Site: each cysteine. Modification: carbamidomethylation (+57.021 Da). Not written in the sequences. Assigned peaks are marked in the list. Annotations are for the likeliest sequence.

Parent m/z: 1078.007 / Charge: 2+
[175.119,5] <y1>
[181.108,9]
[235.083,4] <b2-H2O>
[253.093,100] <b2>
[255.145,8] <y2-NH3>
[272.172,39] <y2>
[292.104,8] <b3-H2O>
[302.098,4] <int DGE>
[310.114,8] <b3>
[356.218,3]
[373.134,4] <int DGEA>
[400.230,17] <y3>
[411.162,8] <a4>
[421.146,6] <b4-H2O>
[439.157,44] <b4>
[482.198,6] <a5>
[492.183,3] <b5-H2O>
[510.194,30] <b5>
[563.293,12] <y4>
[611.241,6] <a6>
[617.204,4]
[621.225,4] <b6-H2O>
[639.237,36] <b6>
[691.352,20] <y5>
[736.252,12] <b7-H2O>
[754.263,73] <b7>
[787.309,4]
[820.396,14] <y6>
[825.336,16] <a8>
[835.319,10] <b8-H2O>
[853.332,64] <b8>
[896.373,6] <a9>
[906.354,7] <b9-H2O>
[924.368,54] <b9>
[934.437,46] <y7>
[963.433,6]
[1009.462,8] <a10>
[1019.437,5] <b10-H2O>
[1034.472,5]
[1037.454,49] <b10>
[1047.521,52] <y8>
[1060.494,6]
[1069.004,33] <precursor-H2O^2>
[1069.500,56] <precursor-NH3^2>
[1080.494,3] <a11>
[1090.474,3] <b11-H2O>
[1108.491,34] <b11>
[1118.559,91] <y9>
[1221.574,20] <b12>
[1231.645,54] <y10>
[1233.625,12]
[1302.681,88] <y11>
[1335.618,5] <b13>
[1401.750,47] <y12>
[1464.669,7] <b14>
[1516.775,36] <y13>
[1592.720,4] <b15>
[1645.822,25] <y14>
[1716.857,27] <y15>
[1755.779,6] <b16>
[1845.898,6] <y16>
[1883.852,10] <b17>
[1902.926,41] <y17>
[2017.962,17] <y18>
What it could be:
#1 HDGEAEDVALALNEQYQPR, near certain, 99%
Formula: C91H139N27O34; Share of listed intensity explained: 97%; Bond coverage: 18 of 18; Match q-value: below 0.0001; Protein: Glycine--tRNA ligase beta subunit (glyS, Q7MB99); Protein's organism: Photorhabdus laumondii; Measured neutral mass: 2153.999 Da

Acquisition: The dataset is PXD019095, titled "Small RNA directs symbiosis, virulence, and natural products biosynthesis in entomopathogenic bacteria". Species of origin: Photorhabdus laumondii. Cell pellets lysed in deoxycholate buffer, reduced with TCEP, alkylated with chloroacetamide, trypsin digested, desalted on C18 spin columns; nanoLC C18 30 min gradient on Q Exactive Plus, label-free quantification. For digestion, trypsin was used.